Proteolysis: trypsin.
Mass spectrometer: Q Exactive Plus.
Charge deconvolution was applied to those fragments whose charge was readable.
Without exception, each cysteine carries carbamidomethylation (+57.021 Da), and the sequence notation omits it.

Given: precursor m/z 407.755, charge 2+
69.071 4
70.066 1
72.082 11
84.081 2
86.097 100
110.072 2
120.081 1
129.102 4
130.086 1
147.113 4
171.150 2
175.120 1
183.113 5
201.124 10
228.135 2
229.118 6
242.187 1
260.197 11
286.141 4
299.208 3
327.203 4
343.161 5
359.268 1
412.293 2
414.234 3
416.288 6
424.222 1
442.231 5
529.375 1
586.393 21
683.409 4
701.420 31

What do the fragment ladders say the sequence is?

The 2+ precursor at m/z 407.755 corresponds to a neutral mass of 813.495 Da.

Start at 19.018 (water plus a proton) and follow the y series from the C-terminus:
y1 147.113: +128.095 = K
y2 260.197: +113.084 = L/I
y3 359.268: +99.071 = V
y4 416.288: +57.020 = G
y5 529.375: +113.087 = L/I
y6 586.393: +57.018 = G
y7 701.420: +115.027 = D
Gap from the last y ion to MH+: 113.08 = L/I

Series: b; read from: N-terminus; start: a proton (1.007):
b2 229.118: +228.111 = a gap that may be D + L/I, or E + V, or M + P (this step gives no order)
b3 286.141: +57.023 = G

Matched peptide: IDGLGVLK. Calculated mass: 813.496 Da. The mass differences alone cannot distinguish L from I.

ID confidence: 0.99
Fragment matches:
ion	m/z
imm. L/I	86.097
y(7)	701.420
y(6)	586.393
imm. V	72.082
y(2)	260.197
a(2)	201.124
y(4)	416.288
b(2)	229.118
DGLG internal	343.161
y(1)	147.113
y(1)-18	129.102
b(3)	286.141
GLGV internal	327.203
y(7)-18	683.409
GLG internal	228.135
imm. K-17	84.081
y(1)-17	130.086
y(3)	359.268
y(2)-18	242.187
y(5)	529.375